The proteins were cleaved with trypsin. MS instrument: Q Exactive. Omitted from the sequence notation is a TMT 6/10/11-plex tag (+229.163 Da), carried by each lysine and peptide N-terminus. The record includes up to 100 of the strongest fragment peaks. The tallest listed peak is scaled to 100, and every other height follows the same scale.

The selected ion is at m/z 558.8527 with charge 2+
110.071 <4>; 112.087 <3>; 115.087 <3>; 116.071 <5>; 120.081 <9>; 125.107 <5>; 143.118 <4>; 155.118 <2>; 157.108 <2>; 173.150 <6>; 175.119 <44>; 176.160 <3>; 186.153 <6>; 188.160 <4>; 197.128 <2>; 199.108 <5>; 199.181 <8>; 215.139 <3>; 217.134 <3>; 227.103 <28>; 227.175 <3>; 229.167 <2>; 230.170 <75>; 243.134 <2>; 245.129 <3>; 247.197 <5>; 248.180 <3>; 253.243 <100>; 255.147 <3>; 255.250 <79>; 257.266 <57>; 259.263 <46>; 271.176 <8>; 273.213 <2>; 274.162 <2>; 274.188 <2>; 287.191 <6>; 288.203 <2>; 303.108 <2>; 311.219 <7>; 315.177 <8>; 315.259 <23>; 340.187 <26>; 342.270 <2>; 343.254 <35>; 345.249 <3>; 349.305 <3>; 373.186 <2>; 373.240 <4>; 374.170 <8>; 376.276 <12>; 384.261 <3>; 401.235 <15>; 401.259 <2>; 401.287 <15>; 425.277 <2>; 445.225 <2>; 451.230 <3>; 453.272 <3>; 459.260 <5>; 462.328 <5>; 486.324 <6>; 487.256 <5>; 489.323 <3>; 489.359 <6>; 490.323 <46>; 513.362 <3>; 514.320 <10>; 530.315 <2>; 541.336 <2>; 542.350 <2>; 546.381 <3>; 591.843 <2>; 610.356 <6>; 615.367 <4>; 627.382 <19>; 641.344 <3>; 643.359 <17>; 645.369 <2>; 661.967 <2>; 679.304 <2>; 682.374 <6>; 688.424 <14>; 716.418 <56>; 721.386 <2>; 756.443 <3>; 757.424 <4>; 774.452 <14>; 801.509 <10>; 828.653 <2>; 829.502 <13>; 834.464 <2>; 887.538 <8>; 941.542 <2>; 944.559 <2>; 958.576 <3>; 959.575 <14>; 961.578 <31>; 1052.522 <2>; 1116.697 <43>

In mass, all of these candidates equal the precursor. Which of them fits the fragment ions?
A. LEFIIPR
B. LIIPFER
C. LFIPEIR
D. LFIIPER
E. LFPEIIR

E, LFPEIIR. Matches among the b and y ions: 3 for A, 4 for B, 7 for C, 5 for D and 9 for E.

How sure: 95%
What each peak is: y1 (175.119), y2 (288.203), y3 (401.287), y5 (627.382), y6 (774.452), b1 (343.254), b2 (490.323), b4 (716.418), b5 (829.502), y1-H2O (157.108), y2-NH3 (271.176), y3-NH3 (384.261), y5-NH3 (610.356), y6-H2O (756.443), y6-NH3 (757.424), a1 (315.259), a2 (462.328), a4 (688.424), a5 (801.509), precursor (1116.697), PEI internal (340.187), FPE internal (374.170), PEII internal (453.272), FPEI internal (487.256), imm(R-NH3) (112.087), imm(F) (120.081), intact tag (230.170)